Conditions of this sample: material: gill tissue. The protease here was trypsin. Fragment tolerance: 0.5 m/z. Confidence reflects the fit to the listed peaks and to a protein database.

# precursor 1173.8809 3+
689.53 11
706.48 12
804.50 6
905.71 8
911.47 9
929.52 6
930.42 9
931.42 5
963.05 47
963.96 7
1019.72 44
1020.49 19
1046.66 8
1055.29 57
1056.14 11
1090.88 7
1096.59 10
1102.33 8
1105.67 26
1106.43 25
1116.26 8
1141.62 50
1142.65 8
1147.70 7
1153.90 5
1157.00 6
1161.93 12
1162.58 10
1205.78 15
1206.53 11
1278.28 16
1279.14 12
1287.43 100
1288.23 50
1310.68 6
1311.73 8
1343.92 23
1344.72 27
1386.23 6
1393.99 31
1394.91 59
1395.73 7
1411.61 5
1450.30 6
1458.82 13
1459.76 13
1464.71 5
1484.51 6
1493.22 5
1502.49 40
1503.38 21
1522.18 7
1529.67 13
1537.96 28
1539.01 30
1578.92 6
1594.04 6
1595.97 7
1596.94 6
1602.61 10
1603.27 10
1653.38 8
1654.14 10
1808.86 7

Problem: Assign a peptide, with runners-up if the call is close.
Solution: TNTEASETIYEATAIDNNAVTYTLEDGNQKDK
Conf.: 99%
Could also be: none

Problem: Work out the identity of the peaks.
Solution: {"y23²⁺": 1287.43, "y19²⁺ or b20²⁺": 1055.29, "y17²⁺": 963.05, "y18²⁺": 1019.72, "y27²⁺": 1502.49, "y25²⁺": 1393.99, "y28²⁺": 1537.96, "y20²⁺ or b21²⁺": 1105.67, "y24²⁺": 1343.92, "y23-H2O²⁺": 1278.28, "y22²⁺": 1205.78, "y26²⁺": 1458.82, "y12²⁺ or b13²⁺": 706.48, "y6": 689.53, "y29²⁺": 1602.61, "b9-NH3": 930.42, "y16²⁺": 905.71, "y30³⁺": 1102.33, "b15": 1595.97, "y10": 1147.70, "y7": 804.50, "b9-H2O": 929.52, "b15+i": 1596.94, "b14-H2O": 1464.71, "b9-NH3+i": 931.42}

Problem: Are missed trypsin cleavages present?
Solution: The peptide has 1, after K30.

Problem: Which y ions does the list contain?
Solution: y6, y7, y10, y16, y17, y18, y22, y23, y24, y25, y26, y27, y28, y29 and y30.

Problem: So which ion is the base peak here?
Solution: m/z 1287.43 is y23²⁺: the last 23 residues (YEATAIDNNAVTYTLEDGNQKDK), charge 2+.